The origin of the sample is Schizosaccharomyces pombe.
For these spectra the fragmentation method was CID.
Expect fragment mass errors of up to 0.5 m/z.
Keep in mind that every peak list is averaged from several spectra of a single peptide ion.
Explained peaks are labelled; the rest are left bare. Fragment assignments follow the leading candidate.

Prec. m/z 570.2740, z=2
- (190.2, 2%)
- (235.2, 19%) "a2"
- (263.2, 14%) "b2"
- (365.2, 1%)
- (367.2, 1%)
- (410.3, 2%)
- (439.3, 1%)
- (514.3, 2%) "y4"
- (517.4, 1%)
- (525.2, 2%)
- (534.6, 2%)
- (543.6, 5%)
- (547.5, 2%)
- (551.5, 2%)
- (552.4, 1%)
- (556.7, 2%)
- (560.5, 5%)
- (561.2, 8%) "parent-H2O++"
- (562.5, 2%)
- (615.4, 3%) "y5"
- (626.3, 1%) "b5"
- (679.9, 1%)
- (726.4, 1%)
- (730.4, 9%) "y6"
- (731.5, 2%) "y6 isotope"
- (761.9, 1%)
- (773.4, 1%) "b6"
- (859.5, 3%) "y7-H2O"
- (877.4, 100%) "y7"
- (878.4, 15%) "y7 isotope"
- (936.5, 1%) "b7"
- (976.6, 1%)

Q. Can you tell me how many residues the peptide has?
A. 9 amino acid residues.

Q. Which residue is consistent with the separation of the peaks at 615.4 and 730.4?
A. The spacing of 115.0 matches aspartate (D), whose residue mass is 115.0.

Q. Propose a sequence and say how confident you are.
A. YVFDTFYGK - secure

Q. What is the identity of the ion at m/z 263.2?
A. The ion at m/z 263.2 is b2, corresponding to the first 2 residues (YV), charge 1+.

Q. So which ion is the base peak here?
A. The annotation at m/z 877.4 is y7, which stands for the last 7 residues (FDTFYGK), charge 1+.

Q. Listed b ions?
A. b2, b5, b6 and b7.

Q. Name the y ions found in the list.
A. y4, y5, y6 and y7.